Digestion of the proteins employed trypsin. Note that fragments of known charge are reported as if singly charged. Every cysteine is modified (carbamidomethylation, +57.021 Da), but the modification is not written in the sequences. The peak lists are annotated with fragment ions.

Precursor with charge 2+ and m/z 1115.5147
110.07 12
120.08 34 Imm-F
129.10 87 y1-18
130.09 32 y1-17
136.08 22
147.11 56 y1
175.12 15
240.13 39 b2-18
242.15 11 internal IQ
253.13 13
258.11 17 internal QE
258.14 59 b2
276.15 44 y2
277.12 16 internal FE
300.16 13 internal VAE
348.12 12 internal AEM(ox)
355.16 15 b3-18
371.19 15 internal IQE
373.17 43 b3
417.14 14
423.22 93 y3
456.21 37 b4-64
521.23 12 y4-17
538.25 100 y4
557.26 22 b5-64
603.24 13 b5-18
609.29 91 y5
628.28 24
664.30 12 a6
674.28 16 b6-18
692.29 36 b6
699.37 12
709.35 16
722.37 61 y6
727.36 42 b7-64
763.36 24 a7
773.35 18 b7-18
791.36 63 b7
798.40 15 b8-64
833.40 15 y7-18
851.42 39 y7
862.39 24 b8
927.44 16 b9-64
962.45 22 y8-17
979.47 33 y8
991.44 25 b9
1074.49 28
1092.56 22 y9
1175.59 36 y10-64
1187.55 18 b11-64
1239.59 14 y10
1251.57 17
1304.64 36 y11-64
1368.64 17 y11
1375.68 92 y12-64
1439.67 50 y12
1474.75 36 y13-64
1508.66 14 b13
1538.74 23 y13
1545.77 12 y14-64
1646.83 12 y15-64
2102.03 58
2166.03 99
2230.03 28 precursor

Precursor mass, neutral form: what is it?
2229.015 Da, the result of (m/z minus 1.00728) times 2.

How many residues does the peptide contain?
Residues: 19.

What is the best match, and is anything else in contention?
KEDM(ox)TAVAEM(ox)IQELADFEK, confident

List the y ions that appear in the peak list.
y1, y2, y3, y4, y5, y6, y7, y8, y9, y10, y11, y12 and y13.

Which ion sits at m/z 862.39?
Identity of m/z 862.39: b8 - the first 8 residues (KEDMTAVA), charge 1+.